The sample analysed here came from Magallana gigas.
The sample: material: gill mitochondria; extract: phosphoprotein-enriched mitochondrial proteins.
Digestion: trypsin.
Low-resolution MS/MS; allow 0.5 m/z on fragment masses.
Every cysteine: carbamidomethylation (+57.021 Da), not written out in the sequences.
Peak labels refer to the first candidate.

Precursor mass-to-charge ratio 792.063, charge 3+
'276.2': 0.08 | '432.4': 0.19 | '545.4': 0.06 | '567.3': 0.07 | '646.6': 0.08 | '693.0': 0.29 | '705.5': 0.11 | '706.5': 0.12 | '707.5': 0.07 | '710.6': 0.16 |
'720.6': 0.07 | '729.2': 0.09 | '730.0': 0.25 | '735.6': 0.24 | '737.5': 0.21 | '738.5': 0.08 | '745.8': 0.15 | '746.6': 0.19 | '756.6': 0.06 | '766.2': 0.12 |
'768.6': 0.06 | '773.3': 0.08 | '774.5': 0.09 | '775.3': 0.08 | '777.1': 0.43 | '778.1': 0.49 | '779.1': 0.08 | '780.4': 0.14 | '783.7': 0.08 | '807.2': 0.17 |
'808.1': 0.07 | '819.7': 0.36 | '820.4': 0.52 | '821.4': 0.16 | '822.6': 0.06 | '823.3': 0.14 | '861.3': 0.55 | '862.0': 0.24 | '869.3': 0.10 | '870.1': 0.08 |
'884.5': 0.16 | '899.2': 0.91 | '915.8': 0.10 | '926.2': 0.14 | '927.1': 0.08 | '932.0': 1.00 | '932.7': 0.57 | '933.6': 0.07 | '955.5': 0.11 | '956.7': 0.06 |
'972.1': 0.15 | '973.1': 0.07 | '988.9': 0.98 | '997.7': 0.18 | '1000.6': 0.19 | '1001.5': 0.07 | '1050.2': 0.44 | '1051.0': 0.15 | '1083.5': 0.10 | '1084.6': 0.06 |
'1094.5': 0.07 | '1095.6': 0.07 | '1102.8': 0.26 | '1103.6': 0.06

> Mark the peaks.
276.2	y2
432.4	y4
545.4	y5
705.5	y6
820.4	y7
646.6	y11^2+
710.6	y12^2+
745.8	y13^2+
819.7	y14^2+
869.3	y15^2+
932.7	y16^2+
997.7	y17^2+
1102.8	y19^2+
737.5	b7
884.5	b8
955.5	b9
1083.5	b10
778.1	b14^2+
915.8	b16^2+
972.1	b17^2+
1000.6	b18^2+
1050.2	b19^2+
738.5	b7 isotope
821.4	y7 isotope
956.7	b9 isotope
1084.6	b10 isotope

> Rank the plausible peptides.
AVPIEQVFAQDENIDCIGVTR, probability 99%

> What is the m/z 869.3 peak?
The ion y15^2+ gives the peak at m/z 869.3; it corresponds to the last 15 residues (VFAQDENIDCIGVTR), charge 2+.

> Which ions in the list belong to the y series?
y2, y4, y5, y6, y7, y11, y12, y13, y14, y15, y16, y17 and y19.